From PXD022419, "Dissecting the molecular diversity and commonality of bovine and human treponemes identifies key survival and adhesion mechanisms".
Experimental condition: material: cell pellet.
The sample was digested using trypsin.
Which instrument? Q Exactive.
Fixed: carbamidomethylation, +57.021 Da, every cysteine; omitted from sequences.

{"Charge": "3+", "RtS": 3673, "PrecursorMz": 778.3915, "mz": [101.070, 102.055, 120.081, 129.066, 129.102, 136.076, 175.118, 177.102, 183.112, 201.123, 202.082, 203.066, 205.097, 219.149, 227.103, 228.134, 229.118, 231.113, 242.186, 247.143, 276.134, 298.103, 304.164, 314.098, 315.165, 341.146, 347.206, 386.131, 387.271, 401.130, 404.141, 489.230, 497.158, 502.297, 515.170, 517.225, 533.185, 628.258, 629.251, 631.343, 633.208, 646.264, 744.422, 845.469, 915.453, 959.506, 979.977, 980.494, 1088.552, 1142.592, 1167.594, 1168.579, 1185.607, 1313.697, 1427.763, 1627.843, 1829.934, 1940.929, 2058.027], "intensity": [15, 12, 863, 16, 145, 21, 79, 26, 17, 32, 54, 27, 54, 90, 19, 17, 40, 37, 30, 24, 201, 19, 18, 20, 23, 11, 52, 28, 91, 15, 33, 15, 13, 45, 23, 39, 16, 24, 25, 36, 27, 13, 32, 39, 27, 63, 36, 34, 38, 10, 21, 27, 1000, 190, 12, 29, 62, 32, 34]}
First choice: AGFVESDSNLKPENTLEDVLR (0.99)
Formula: C100H161N27O37 | Mass error: -0.9 ppm | Share of listed intensity explained: 85% | Bonds covered: 15 of 20 | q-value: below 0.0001 | Precursor neutral mass: 2332.153 Da | Stretches of unproven order: A1-G2, S6-D7, S8-L10, V19-L20
Interpreted peaks: 175.118 -> y1 +R, 387.271 -> y3 +VL, 502.297 -> y4 +D, 631.343 -> y5 +E, 744.422 -> y6 +L, 845.469 -> y7 +T, 959.506 -> y8 +N, 1088.552 -> y9 +E, 1185.607 -> y10 +P, 1313.697 -> y11 +K, 1627.843 -> y14 +SNL, 1829.934 -> y16 +SD, 915.453 -> y16++, 979.977 -> y17++ +E, 2058.027 -> y18 +V, 129.066 -> b2 +AG, 276.134 -> b3 +F, 1167.594 -> y10-H2O, 1168.579 -> y10-NH3, 1940.929 -> y17-H2O, 101.070 -> a2, 177.102 -> int. GF-CO, 201.123 -> int. VE-CO, 202.082 -> int. SN, 203.066 -> int. SD, 205.097 -> int. GF, 219.149 -> int. FV-CO, 227.103 -> int. PE, 228.134 -> int. NL, 229.118 -> int. VE, 242.186 -> int. LK, 247.143 -> int. FV, 304.164 -> int. GFV, 315.165 -> int. SNL, 341.146 -> int. PEN, 404.141 -> int. SDSN, 102.055 -> imm. E, 120.081 -> imm. F